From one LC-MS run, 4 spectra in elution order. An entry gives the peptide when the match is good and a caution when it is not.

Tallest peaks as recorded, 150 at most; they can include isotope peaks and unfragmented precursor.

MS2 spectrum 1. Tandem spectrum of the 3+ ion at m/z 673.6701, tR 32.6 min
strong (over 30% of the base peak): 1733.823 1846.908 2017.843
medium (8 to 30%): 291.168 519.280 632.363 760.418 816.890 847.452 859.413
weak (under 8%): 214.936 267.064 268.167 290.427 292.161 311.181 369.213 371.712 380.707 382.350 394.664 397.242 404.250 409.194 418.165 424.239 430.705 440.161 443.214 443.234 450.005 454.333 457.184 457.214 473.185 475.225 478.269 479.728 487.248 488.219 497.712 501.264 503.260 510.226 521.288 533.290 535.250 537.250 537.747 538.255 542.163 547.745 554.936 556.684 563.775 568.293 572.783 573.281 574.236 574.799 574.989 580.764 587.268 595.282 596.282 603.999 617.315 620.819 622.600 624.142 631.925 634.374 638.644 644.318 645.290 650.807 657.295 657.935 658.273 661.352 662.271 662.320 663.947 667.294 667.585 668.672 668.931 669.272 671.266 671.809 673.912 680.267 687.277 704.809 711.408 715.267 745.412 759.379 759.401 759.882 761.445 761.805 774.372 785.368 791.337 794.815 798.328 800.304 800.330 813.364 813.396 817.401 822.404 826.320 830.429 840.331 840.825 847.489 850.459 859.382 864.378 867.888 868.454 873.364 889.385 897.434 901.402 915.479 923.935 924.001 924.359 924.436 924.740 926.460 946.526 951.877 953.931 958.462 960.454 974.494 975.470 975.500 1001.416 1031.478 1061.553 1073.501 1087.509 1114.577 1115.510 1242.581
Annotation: no assignments
Sequence: unidentified

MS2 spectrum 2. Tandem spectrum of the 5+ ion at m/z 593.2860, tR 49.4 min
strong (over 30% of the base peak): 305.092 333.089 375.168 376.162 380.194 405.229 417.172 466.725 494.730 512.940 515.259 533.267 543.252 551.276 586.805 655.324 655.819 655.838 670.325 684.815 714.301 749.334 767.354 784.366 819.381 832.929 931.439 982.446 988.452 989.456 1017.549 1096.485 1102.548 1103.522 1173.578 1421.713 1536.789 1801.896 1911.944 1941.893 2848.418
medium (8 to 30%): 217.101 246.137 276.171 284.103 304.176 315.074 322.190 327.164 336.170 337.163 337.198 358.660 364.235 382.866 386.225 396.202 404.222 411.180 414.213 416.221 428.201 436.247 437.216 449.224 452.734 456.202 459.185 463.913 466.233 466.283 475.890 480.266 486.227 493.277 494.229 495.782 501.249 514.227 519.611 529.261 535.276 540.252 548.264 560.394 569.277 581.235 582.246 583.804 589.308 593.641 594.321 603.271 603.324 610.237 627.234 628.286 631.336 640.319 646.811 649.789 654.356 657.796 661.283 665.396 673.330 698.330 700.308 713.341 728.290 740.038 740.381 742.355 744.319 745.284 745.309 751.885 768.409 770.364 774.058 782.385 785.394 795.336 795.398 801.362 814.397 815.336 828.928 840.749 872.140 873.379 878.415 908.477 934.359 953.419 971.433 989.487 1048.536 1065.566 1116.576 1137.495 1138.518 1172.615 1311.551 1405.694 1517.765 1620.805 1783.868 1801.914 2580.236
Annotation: 276.171 (y2 +TR), 404.222 (y3 +Q), 533.267 (y4 +E), 670.325 (y5 +H), 784.366 (y6 +N), 931.439 (y7 +F), 988.452 (y8 +G), 494.730 (y8++), 551.276 (y9++ +L), 586.805 (y10++ +A), 655.324 (y11++ +H), 437.216 (y11+++), 768.409 (y13++ +LL), 832.929 (y14++ +E), 1801.914 (y15 +H), 1065.566 (y18++ +TVQ), 785.394 (y20+++ +HS), 333.089 (b3 +[+27.9949]-SGC[+57.0215]), 417.172 (b7++), 934.359 (b8 +T), 649.789 (b11++ +VQH), 714.301 (b12++ +E), 514.227 (b13+++ +L), 515.259 (y4-H2O), 767.354 (y6-NH3), 971.433 (y8-NH3), 486.227 (y8-NH3++), 646.811 (y11-NH3++), 1405.694 (y12-NH3), 1783.868 (y15-H2O), 1911.944 (y16-H2O), 315.074 (b3-H2O), 728.290 (b6-H2O), 1138.518 (b20-NH3++), 305.092 (a3), 322.190 (int LHA), 364.235 (int LLH), 380.194 (int HEL), 414.213 (int LYH), 456.202 (int GFNH), 493.277 (int HELL), 501.249 (int LYHS), 989.456 (y8 M+1)
Sequence: [+27.9949]-SGC[+57.0215]LYHSTVQHELLHALGFNHEQTR, probability 80%

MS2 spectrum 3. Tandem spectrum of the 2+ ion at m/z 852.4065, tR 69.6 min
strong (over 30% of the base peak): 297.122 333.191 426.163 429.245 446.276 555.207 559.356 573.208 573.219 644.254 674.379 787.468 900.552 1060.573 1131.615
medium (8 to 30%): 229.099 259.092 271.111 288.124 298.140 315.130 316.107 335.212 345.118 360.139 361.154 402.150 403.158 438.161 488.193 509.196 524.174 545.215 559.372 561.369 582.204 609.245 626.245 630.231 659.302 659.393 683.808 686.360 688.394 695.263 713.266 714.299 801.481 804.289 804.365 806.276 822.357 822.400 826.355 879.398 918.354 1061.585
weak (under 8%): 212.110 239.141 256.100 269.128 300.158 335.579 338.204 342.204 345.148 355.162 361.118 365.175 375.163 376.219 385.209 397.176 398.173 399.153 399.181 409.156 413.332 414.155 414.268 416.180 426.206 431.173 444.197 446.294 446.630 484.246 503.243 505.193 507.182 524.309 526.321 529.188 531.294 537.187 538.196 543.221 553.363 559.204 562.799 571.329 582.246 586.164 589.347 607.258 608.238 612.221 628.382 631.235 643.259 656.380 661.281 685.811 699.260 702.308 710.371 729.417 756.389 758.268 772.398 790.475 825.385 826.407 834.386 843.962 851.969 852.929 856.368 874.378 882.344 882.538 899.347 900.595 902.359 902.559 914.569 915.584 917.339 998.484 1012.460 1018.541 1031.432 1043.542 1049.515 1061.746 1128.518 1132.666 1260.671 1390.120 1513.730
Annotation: 333.191 (y3 +ASR), 446.276 (y4 +L), 559.356 (y5 +I), 674.379 (y6 +D), 787.468 (y7 +I), 900.552 (y8 +L), 1060.573 (y9 +C[+57.0215]), 1131.615 (y10 +A), 1260.671 (y11 +E), 315.130 (b4), 573.219 (b6 +EE), 644.254 (b7 +A), 804.289 (b8 +C[+57.0215]), 429.245 (y4-NH3), 656.380 (y6-H2O), 882.538 (y8-H2O), 1043.542 (y9-NH3), 686.360 (y12-H2O++), 297.122 (b4-H2O), 426.163 (b5-H2O), 555.207 (b6-H2O), 626.245 (b7-H2O), 899.347 (b9-H2O), 1012.460 (b10-H2O), 259.092 (int EE), 342.204 (int LID), 360.139 (int TEE), 361.118 (int EAC[+57.0215]), 1061.585 (y9 M+1)
Sequence: [+27.9949]-GAGTEEAC[+57.0215]LIDILASR, probability 85%
Precursor mass error: -12.4 ppm | Matched intensity: 49% | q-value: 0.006

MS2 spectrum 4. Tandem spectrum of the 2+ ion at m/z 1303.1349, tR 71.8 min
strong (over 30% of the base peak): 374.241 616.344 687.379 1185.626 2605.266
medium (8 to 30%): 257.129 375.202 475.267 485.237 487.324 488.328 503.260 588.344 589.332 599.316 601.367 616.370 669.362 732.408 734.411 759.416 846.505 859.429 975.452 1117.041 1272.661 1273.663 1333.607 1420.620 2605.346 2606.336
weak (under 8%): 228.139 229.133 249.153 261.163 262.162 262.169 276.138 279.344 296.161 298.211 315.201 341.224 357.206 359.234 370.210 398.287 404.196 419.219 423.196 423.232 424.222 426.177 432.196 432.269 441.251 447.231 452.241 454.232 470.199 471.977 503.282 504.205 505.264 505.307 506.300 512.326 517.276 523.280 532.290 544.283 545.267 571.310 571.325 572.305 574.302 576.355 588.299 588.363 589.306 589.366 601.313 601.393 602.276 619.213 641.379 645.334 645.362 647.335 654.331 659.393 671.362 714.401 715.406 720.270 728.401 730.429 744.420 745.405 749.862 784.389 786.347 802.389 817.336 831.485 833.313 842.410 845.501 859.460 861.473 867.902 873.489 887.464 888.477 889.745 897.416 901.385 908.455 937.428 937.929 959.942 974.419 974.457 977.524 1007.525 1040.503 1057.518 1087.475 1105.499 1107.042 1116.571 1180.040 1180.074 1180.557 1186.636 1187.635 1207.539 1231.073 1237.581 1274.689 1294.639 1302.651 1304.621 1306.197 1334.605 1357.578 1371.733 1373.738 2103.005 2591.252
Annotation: no assignments
Sequence: unassigned

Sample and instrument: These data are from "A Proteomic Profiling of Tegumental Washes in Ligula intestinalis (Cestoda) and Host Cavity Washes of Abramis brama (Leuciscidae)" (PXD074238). The study characterises the host–parasite interface between Ligula intestinalis plerocercoids and their fish host, the common bream. Proteomes of tegumental washes from the parasite surface and of body cavity washes from infected and uninfected bream were compared, with each sample run in duplicate. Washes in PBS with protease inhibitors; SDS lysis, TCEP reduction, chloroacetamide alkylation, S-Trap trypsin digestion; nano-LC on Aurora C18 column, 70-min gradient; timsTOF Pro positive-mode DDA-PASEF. Sample conditions: extract: PBS wash with protease inhibitors. The peptides result from digestion with trypsin. The data come from timsTOF Pro.